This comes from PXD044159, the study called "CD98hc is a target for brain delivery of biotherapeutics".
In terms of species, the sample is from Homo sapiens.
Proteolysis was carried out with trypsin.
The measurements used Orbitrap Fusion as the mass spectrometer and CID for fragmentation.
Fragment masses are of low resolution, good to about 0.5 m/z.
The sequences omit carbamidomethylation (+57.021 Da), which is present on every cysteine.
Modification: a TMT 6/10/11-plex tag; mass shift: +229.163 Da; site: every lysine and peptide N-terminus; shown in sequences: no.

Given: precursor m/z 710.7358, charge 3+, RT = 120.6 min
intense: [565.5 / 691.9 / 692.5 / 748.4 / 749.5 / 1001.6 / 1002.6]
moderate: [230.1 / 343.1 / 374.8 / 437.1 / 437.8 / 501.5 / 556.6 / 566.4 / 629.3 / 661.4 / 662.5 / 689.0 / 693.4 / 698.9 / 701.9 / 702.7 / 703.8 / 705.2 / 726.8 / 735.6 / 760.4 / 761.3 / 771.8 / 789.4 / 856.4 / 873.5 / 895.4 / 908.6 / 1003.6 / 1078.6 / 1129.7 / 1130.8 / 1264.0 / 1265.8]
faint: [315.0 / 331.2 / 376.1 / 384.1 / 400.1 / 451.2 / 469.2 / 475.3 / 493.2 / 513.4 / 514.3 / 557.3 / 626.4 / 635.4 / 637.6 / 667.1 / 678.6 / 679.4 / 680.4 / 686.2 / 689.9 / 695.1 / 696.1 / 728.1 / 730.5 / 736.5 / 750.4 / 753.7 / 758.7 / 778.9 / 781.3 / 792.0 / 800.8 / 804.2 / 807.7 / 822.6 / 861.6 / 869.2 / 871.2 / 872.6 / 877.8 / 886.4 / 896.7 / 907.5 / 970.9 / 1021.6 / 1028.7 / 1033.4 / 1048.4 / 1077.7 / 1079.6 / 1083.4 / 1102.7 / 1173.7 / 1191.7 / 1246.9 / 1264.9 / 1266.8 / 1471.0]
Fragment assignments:
  661.4 y4
  748.4 y5 +S
  374.8 y5²⁺
  861.6 y6 +I
  1129.7 y9 +PGN
  565.5 y9²⁺
  629.3 y10²⁺ +Q
  331.2 b1 +T
  760.4 b6
  873.5 b7 +L
  1001.6 b8 +Q
  501.5 b8²⁺
  635.4 b11²⁺ +PGN
  691.9 b12²⁺ +I
  735.6 b13²⁺ +S
  730.5 y5-H2O
  662.5 y4+i
  749.5 y5+i
  1002.6 b8+i
Sequence: TLAGMGLQPGNISPTSK
Confidence: high
Other candidates: none found
Molecular formula: C87[13C]8H162N22[15N]2O28S | Mass error: -3.0 ppm | Intensity explained: 40% | Cleavages seen: 7 of 16 | Source protein: Protein kinase C eta type (PRKCH, P24723) | Location: 305-321 | Species: Homo sapiens